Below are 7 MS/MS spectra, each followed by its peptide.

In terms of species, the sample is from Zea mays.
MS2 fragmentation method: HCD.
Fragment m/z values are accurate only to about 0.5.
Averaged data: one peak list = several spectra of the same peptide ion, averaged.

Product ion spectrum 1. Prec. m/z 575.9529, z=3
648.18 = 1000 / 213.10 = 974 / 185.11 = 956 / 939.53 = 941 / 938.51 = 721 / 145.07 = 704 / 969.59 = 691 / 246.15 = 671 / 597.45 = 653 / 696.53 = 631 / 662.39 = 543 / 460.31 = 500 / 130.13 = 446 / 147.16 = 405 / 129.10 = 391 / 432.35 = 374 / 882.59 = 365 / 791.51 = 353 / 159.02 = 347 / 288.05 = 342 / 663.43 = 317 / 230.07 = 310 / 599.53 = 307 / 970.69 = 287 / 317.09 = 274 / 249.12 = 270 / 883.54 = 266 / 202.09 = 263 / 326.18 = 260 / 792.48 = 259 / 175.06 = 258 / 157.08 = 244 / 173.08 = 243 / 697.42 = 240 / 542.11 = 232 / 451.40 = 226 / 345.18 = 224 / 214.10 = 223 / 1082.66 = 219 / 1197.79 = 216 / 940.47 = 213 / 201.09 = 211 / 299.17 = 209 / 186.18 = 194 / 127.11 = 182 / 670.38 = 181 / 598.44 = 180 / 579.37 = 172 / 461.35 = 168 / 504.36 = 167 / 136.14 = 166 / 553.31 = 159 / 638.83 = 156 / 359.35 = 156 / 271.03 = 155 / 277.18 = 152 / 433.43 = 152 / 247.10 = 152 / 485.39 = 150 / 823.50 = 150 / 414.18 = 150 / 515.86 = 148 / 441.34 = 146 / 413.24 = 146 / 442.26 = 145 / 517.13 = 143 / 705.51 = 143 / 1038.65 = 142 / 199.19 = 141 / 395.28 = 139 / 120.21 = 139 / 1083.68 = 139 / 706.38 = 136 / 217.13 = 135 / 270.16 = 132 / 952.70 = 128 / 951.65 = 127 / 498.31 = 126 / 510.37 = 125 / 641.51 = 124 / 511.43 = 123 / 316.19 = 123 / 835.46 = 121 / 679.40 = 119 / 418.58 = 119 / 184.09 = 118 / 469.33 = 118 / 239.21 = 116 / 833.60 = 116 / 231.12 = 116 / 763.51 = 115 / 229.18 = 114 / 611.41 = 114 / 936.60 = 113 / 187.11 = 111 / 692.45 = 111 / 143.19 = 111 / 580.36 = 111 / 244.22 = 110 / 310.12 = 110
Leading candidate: SGGDDPDLSWVHTLVK
Estimated probability: 0.99
Matched intensity: 45%
Ion assignments:
- 648.18: y11++
- 145.07: b2
- 969.59: y8
- 246.15: y2
- 597.45: y5
- 696.53: y6
- 460.31: y4
- 130.13: y1-NH3
- 147.16: y1
- 129.10: y1-H2O
- 432.35: y11+++ or b5
- 882.59: y7
- 791.51: y14++
- 159.02: W immonium
- 599.53: y10++
- 970.69: y8 13C
- 317.09: b4
- 883.54: y7 13C
- 202.09: b3
- 697.42: y6 13C
- 542.11: y9++
- 1082.66: y9
- 1197.79: y10
- 127.11: b2-H2O
- 598.44: y5 13C
- 579.37: y5-H2O
- 461.35: y4 13C
- 359.35: y3
- 485.39: y8++
- 515.86: b10++
- 705.51: y12++
- 1083.68: y9 13C
- 679.40: y6-NH3
- 184.09: b3-H2O
- 229.18: y2-NH3

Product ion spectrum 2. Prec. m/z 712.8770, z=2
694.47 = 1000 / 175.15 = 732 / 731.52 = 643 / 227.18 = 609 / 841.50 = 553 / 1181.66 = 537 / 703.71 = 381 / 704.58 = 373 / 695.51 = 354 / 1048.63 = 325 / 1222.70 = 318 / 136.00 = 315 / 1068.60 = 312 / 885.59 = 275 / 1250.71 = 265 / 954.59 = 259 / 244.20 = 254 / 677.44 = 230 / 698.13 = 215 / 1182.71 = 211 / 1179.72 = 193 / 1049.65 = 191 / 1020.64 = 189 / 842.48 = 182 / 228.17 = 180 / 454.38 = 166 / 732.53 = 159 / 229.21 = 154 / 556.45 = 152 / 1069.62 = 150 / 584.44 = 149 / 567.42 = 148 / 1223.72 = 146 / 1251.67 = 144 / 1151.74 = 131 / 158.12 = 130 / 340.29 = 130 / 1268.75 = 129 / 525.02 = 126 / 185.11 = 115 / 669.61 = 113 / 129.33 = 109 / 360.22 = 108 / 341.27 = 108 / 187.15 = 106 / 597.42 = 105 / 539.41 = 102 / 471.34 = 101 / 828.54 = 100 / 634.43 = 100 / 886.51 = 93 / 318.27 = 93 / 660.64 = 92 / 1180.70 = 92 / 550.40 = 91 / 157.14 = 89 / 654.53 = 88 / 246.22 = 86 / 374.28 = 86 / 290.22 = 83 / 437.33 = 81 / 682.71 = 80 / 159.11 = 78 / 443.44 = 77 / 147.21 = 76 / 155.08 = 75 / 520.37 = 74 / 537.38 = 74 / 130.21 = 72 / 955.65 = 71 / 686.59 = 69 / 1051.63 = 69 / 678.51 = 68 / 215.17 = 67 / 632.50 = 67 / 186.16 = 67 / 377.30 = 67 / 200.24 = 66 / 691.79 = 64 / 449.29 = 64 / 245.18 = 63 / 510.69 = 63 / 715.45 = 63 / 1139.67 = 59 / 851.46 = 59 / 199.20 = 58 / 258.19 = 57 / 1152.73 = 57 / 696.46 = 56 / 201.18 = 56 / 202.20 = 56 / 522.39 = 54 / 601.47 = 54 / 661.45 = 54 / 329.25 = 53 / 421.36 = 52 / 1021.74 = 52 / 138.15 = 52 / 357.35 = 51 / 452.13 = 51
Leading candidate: SRLNLFPGYMAR
Estimated probability: 0.99
Matched intensity: 69%
Ion assignments:
- 694.47: y6
- 175.15: y1
- 731.52: b6
- 227.18: b2-NH3
- 841.50: y7
- 1181.66: y10
- 703.71: p-H2O++
- 695.51: y6 13C
- 1048.63: b9
- 136.00: Y immonium
- 1068.60: y9
- 885.59: b8
- 1250.71: b11
- 954.59: y8
- 244.20: b2
- 677.44: y6-NH3
- 1182.71: y10 13C
- 1179.72: b10
- 1049.65: b9 13C
- 1020.64: a9
- 842.48: y7 13C
- 454.38: b4-NH3
- 732.53: b6 13C
- 556.45: a5
- 1069.62: y9 13C
- 584.44: b5
- 567.42: b5-NH3
- 1251.67: b11 13C
- 158.12: y1-NH3
- 340.29: b3-NH3
- 525.02: b9++
- 669.61: y11++
- 360.22: y3-NH3
- 597.42: y5
- 471.34: b4
- 828.54: b7
- 886.51: b8 13C
- 1180.70: b10 13C
- 157.14: y1-H2O
- 246.22: y2
- 955.65: y8 13C
- 1051.63: y9-NH3
- 678.51: y6-NH3 13C
- 377.30: y3
- 522.39: y4-H2O
- 329.25: a3
- 421.36: y7++
- 357.35: b3

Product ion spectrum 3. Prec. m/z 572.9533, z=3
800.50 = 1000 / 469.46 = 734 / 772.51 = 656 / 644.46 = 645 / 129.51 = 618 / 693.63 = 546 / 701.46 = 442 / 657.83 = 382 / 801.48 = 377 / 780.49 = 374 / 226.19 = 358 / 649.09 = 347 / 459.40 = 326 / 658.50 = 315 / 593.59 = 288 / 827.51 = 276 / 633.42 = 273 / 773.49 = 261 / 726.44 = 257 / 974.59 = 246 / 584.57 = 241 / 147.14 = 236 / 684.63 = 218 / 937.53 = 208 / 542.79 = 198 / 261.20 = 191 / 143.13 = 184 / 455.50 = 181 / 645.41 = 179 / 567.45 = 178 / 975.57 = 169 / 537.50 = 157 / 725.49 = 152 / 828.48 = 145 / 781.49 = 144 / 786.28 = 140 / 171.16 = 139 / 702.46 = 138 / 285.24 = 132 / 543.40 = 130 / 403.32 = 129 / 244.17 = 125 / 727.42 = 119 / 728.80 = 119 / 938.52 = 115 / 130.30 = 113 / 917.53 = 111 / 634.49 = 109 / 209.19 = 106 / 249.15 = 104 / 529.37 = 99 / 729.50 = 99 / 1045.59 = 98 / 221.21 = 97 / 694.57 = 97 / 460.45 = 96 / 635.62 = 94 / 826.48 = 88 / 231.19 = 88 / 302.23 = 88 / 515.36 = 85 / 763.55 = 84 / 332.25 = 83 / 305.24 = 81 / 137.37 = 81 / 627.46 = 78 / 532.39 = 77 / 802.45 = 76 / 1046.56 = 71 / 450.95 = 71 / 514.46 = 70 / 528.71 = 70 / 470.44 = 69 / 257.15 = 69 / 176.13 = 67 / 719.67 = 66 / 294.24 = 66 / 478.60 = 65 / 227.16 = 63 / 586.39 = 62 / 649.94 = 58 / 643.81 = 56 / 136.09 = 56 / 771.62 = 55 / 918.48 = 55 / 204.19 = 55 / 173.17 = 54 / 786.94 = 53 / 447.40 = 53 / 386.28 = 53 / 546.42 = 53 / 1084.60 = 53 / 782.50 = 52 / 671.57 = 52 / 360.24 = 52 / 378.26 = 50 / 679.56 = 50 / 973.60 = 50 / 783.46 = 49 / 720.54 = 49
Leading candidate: RVSWDGVHFTEAANK
Estimated probability: 0.99
Matched intensity: 52%
Taxon: Zea mays
Ion assignments:
- 800.50: b7
- 469.46: b8++
- 644.46: b5
- 693.63: b12++
- 701.46: b6
- 657.83: b11++
- 801.48: b7 13C
- 780.49: y7
- 649.09: b11-H2O++
- 459.40: y8++
- 593.59: b10++
- 633.42: y6
- 584.57: b10-H2O++
- 147.14: y1
- 937.53: b8
- 542.79: b9++
- 261.20: y2
- 645.41: b5 13C
- 537.50: y10++
- 781.49: y7 13C
- 786.28: b14++
- 702.46: b6 13C
- 403.32: y4
- 244.17: y2-NH3
- 938.52: b8 13C
- 917.53: y8
- 634.49: y6 13C
- 529.37: b4
- 332.25: y3
- 627.46: b5-NH3
- 532.39: y5
- 918.48: y8 13C
- 386.28: y4-NH3
- 1084.60: b9

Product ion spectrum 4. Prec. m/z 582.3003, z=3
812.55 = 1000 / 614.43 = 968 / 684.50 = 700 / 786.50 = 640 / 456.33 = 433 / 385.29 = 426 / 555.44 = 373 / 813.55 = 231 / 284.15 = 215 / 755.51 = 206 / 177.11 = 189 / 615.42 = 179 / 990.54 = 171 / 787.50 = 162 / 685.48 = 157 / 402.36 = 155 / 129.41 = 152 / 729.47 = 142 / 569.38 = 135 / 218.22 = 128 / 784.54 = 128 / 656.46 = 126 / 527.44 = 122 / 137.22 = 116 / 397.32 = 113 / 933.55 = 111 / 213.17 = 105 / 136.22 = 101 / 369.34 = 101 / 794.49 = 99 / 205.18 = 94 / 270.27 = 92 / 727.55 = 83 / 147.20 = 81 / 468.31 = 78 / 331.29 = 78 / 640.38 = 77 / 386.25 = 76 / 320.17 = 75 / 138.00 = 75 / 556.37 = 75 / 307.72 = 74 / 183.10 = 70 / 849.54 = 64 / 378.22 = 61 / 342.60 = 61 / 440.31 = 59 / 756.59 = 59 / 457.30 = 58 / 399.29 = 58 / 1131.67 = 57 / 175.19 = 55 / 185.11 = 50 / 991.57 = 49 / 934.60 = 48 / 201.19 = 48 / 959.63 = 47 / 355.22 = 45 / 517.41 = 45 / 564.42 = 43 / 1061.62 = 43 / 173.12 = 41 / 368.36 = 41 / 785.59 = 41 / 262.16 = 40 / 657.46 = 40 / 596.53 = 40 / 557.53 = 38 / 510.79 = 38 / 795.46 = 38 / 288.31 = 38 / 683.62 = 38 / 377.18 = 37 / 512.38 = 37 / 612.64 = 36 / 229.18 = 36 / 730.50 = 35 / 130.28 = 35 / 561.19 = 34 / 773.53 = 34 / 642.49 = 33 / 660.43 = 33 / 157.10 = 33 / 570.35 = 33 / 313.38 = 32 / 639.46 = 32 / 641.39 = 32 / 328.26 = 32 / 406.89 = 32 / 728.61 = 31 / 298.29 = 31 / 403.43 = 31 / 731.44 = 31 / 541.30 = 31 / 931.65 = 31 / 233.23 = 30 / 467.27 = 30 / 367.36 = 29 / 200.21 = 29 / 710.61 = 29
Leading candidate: RLN[Deamidated]AVEAGFGDPDAIAK
Estimated probability: 0.99
Matched intensity: 67%
Ion assignments:
- 812.55: b8
- 614.43: y6
- 684.50: b6
- 786.50: y8
- 456.33: b4
- 385.29: b3
- 555.44: b5
- 813.55: b8 13C
- 755.51: b7
- 615.42: y6 13C
- 990.54: y10
- 787.50: y8 13C
- 685.48: b6 13C
- 402.36: y4
- 729.47: y7
- 218.22: y2
- 656.46: a6
- 527.44: a5
- 933.55: y9
- 794.49: b8-H2O
- 270.27: b2
- 147.20: y1
- 331.29: y3
- 386.25: b3 13C
- 556.37: b5 13C
- 756.59: b7 13C
- 457.30: b4 13C
- 1131.67: b11
- 991.57: y10 13C
- 934.60: y9 13C
- 201.19: y2-NH3
- 959.63: b9
- 517.41: y5
- 1061.62: y11
- 730.50: y7 13C
- 406.89: b8++
- 403.43: y4 13C
- 200.21: y2-H2O

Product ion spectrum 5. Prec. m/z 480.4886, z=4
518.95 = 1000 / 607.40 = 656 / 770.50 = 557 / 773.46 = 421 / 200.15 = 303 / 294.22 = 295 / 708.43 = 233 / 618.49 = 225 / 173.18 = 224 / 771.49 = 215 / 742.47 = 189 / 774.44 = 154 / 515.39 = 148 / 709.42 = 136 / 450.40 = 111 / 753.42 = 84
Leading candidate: VHGLAEYIAQEEM[Oxidation]ERK
Estimated probability: 0.90
Matched intensity: 69%
Ion assignments:
- 518.95: y8++
- 607.40: b6
- 770.50: b7
- 294.22: b3
- 708.43: y5
- 771.49: b7 13C
- 742.47: a7
- 709.42: y5 13C
- 450.40: a5

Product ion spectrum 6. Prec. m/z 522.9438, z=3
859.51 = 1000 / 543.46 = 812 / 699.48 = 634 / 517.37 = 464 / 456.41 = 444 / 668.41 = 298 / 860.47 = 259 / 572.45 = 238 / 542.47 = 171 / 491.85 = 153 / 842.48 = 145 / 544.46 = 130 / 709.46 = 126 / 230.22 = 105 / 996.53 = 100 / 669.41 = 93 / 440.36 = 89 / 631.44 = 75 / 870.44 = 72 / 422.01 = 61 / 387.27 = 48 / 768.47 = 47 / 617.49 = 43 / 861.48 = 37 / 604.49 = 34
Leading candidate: RTLSIHC[Carbamidomethyl]NELPAR
Estimated probability: 0.90
Matched intensity: 72%
Ion assignments:
- 859.51: y7
- 543.46: a5
- 699.48: y6
- 517.37: p-H2O+++
- 456.41: y4
- 860.47: y7 13C
- 491.85: b8++
- 842.48: y7-NH3
- 996.53: y8
- 440.36: b4-H2O

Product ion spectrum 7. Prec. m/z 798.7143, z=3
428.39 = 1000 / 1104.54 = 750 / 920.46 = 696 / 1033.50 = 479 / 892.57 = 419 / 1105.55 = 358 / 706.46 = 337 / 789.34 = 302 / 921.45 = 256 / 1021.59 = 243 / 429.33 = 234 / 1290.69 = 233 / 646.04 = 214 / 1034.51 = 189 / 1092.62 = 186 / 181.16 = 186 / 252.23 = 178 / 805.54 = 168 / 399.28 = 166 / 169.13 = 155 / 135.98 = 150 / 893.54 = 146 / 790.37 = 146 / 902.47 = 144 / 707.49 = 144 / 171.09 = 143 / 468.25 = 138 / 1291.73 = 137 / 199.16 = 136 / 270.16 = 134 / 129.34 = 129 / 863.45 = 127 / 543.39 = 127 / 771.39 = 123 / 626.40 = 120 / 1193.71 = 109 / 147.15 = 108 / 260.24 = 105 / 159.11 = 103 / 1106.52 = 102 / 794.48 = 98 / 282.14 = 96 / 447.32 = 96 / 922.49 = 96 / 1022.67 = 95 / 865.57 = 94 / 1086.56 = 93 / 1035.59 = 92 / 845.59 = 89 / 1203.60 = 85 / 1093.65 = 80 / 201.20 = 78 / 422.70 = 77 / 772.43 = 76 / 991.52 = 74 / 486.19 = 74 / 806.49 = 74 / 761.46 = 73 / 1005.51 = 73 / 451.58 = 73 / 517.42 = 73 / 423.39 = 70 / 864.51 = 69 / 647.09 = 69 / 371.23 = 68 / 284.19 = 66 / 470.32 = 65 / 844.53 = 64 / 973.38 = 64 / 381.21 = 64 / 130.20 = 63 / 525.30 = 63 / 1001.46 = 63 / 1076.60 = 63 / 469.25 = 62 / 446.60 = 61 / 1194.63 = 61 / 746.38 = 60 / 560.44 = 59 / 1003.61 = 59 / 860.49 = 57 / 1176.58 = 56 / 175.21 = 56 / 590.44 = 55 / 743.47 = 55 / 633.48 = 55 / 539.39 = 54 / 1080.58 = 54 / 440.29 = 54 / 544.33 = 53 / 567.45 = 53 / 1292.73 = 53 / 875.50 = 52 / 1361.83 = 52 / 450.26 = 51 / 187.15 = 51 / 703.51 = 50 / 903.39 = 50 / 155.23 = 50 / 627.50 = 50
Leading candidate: SGADHGTYMIAPTAESVYDPAIK
Estimated probability: 0.99
Matched intensity: 66%
Ion assignments:
- 428.39: y4
- 1104.54: b11
- 920.46: b9
- 1033.50: b10
- 892.57: y8
- 1105.55: b11 13C
- 706.46: y6
- 789.34: b8
- 921.45: b9 13C
- 1021.59: y9
- 429.33: y4 13C
- 1290.69: y12
- 646.04: y12++
- 1034.51: b10 13C
- 1092.62: y10
- 805.54: y7
- 893.54: y8 13C
- 790.37: b8 13C
- 902.47: b9-H2O
- 707.49: y6 13C
- 468.25: b5
- 1291.73: y12 13C
- 543.39: y5
- 771.39: b8-H2O
- 626.40: b7
- 1193.71: y11
- 147.15: y1
- 260.24: y2
- 794.48: y15-H2O++
- 1022.67: y9 13C
- 1086.56: b11-H2O
- 1093.65: y10 13C
- 772.43: b8-H2O 13C
- 806.49: y7 13C
- 1005.51: a10
- 517.42: b10++
- 525.30: b6
- 1194.63: y11 13C
- 1003.61: y9-H2O
- 440.29: a5
- 544.33: y5 13C
- 875.50: y8-NH3
- 1361.83: y13
- 450.26: b5-H2O
- 903.39: b9-H2O 13C
- 627.50: b7 13C